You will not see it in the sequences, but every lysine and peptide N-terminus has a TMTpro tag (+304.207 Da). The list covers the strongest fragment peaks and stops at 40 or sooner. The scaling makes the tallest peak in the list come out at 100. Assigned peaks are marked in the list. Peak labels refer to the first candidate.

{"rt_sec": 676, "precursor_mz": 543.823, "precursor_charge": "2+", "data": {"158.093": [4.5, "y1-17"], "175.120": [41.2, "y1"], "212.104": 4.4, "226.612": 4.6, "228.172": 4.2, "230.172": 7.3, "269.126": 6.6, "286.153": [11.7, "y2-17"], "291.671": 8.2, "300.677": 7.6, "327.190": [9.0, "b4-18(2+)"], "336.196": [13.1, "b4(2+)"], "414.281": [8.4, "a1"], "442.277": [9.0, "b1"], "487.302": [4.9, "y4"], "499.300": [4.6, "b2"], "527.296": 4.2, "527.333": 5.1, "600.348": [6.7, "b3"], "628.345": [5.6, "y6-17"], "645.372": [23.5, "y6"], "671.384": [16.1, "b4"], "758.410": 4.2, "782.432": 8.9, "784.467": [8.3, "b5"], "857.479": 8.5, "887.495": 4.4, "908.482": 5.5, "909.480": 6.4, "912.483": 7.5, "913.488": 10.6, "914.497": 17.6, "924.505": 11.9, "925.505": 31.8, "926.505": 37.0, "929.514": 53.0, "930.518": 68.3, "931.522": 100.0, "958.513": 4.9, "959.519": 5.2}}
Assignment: HGTALQR 0.99
Mods: only the fixed ones
Backbone bonds with an ion: 6 of 6
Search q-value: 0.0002
Protein's organism: Mus musculus
Precursor neutral mass: 1085.631 Da
Residues whose order the peaks leave open: none

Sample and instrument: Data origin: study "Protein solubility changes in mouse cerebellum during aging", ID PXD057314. Organism of origin: Mus musculus. Recorded for this sample: run type: fraction series; material: cerebellum; fraction: 54. The digestion used trypsin. Tandem mass spectra were obtained on Orbitrap Exploris 480 by means of HCD fragmentation.